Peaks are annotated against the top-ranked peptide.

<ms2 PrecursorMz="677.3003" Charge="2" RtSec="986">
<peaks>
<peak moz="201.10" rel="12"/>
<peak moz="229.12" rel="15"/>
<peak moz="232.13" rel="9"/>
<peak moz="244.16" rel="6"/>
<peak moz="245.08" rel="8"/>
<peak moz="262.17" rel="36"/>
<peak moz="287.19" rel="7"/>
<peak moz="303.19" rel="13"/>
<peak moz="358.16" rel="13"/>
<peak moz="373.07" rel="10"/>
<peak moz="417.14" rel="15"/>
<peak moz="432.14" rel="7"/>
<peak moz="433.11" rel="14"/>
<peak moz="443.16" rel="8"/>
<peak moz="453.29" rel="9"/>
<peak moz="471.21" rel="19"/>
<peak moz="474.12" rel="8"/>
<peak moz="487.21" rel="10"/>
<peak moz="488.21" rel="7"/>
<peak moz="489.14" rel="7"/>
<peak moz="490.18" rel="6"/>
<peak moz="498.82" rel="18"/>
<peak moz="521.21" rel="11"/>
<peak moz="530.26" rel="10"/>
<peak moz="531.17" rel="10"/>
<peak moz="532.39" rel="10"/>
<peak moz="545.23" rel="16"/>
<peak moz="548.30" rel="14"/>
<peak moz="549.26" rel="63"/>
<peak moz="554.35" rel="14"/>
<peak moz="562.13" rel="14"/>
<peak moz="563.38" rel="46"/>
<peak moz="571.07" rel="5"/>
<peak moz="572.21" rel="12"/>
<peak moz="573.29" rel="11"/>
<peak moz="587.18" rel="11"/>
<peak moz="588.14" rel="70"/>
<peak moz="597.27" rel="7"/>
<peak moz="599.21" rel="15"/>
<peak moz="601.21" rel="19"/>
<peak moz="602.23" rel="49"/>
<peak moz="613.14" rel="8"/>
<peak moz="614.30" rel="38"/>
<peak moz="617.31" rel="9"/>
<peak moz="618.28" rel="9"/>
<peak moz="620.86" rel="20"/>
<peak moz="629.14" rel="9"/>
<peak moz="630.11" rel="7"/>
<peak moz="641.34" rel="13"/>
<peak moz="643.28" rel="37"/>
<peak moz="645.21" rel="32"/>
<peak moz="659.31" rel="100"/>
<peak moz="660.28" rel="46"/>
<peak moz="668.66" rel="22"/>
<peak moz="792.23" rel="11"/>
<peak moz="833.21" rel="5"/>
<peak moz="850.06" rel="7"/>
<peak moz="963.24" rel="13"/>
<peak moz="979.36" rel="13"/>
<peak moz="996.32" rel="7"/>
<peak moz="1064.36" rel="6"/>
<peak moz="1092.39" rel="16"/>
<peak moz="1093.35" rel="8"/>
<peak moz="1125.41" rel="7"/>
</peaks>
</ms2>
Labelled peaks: 262.17 is y2 +DK, 562.13 is y5 +GNE, 833.21 is y7 +RD, 417.14 is y7++, 996.32 is y8 +Y, 498.82 is y8++, 1125.41 is y9 +E, 563.38 is y9++, 620.86 is y10++ +D, 229.12 is b2 +LD, 358.16 is b3 +E, 521.21 is b4 +Y, 792.23 is b6 +RD, 963.24 is b8 +GN, 1092.39 is b9 +E, 244.16 is y2-H2O, 245.08 is y2-NH3, 373.07 is y3-H2O, 487.21 is y4-H2O, 545.23 is y5-NH3, 979.36 is y8-NH3, 659.31 is b5-H2O, 201.10 is a2, 1064.36 is a9, 660.28 is b5-H2O M+1, 1093.35 is b9 M+1
Possible peptides:
* LDEYRDGNEDK [99%]
Elemental formula: C55H84N16O24
Matched intensity: 44%
Cleavages seen: 7 of 10
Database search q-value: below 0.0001
From protein: Formyltetrahydrofolate deformylase (purU, O34990)
Organism: Bacillus subtilis
Residues whose order the peaks leave open: R5-D6, G7-N8, D10-K11

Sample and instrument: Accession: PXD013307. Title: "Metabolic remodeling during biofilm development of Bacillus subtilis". Sample from Bacillus subtilis subsp. subtilis NCIB 3610 = ATCC 6051 = DSM 10. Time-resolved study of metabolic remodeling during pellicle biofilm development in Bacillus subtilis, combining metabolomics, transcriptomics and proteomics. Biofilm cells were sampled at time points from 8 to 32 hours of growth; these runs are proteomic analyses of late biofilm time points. The sample: strain: NCIB 3610; material: pellicle biofilm cells; time: 28 h. enzyme=trypsin. Fragmentation = HCD. MS2 resolution: low (0.5 m/z tolerance).